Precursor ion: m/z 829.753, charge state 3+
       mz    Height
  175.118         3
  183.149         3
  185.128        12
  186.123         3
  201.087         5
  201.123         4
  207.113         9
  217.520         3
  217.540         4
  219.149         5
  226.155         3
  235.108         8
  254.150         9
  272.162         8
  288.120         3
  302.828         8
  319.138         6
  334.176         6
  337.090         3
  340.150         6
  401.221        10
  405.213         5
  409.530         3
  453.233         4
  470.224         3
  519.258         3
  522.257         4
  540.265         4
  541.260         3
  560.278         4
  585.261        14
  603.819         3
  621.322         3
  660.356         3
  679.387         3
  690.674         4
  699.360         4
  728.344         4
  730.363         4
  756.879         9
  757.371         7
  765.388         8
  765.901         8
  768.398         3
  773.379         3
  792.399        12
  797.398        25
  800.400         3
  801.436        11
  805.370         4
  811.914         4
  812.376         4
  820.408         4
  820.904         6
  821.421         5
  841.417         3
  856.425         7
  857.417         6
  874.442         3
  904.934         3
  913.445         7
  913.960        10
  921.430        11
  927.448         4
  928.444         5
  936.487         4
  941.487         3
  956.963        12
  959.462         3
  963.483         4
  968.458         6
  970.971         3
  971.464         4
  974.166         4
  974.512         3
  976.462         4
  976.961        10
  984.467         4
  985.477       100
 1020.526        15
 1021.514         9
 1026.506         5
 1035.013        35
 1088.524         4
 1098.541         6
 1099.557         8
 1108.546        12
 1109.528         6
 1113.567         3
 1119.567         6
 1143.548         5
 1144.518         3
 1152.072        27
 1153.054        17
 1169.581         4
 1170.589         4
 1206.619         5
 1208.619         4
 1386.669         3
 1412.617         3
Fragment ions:
756.879  y13++
792.399  y14++ +A
856.425  y15++ +Q
913.445  y16++ +N
956.963  y17++ +S
985.477  y18++ +G
1035.013  y19++ +V
1108.546  y20++ +F
1152.072  y21++ +S
1208.619  y22++ +I
185.128  b2 +AI
272.162  b3 +S
186.123  y2-H2O
904.934  y16-NH3++
976.462  y18-H2O++
976.961  y18-NH3++
1026.506  y19-NH3++
1099.557  y20-H2O++
254.150  b3-H2O
401.221  b4-H2O
1143.548  b12-H2O
1144.518  b12-NH3
201.123  int(IS)
207.113  int(SF-CO)
235.108  int(SF)
334.176  int(SFV)
Best hit: AISFVGSNQAGEYIFERGSRNGK
Match confidence: fairly confident
Modifications: none | Chemical formula: C108H167N33O35 | Theoretical neutral mass: 2486.2302 Da | Cleavages seen: 10 of 22 | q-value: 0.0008 | Organism: Mus musculus | Observed mass: 2486.237 Da | Residues the ladder does not order: G11-K23

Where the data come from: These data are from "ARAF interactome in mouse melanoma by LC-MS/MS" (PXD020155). Origin (species): Mus musculus. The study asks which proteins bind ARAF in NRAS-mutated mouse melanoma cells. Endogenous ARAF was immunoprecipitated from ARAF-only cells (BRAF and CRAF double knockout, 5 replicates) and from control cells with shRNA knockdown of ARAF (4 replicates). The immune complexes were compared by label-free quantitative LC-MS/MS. Sample conditions: strain: NRAS-mutated mouse melanoma cells; material: cultured melanoma cells; medium: HAM F-12 with 10% fetal bovine serum; extract: anti-ARAF immunoprecipitation, on-bead tryptic digest. Digestion was done with trypsin. Tandem mass spectra were obtained on Q Exactive HF-X by means of HCD fragmentation.